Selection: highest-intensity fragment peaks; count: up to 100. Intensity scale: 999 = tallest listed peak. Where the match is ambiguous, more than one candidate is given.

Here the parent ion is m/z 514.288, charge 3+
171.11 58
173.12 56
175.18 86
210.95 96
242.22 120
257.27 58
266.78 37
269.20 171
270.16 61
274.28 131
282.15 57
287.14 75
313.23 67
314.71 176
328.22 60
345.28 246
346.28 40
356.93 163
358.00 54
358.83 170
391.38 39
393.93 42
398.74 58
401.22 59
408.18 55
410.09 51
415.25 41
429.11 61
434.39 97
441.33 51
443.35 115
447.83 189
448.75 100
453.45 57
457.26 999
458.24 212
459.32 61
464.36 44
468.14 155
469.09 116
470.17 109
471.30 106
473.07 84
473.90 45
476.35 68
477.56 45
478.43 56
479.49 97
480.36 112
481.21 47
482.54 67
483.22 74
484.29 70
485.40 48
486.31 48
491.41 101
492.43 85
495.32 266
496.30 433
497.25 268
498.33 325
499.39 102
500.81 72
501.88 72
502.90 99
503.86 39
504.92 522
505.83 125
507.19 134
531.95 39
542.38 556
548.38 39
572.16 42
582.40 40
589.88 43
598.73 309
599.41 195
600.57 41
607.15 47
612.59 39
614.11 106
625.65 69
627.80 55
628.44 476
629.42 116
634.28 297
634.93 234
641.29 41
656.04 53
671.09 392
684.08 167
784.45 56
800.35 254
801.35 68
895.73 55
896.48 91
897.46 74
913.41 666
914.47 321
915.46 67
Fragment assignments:
  175.18 y1 +R
  274.28 y2 +V
  345.28 y3 +A
  628.44 y6 +LGL
  314.71 y6++
  464.36 y8++ +WL
  614.11 y11++ +AID
  800.35 b6
  913.41 b7 +L
  457.26 b7++
  542.38 b9++ +LG
  598.73 b10++ +L
  634.28 b11++ +A
  684.08 b12++ +V
  328.22 y3-NH3
  498.33 y5-NH3
  504.92 b8-H2O++
  287.14 a2
  499.39 y5-NH3 isotope
  629.42 y6 isotope
  801.35 b6 isotope
  914.47 b7 isotope
Peptide call: [Carbamidomethyl]-QEAIDWLLGLAVR (prob. 65%); or QE[Carbamidomethyl]AIDWLLGLAVR (prob. 5%); or another sequence or form (prob. 30%)
The site of the modification is ambiguous.

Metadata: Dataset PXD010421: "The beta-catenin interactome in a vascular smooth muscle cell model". Biological source: Rattus norvegicus. The proteins were cleaved with trypsin. Run on LTQ Orbitrap Elite, fragmented with CID. The fragment scans are low resolution (about ±0.5 m/z).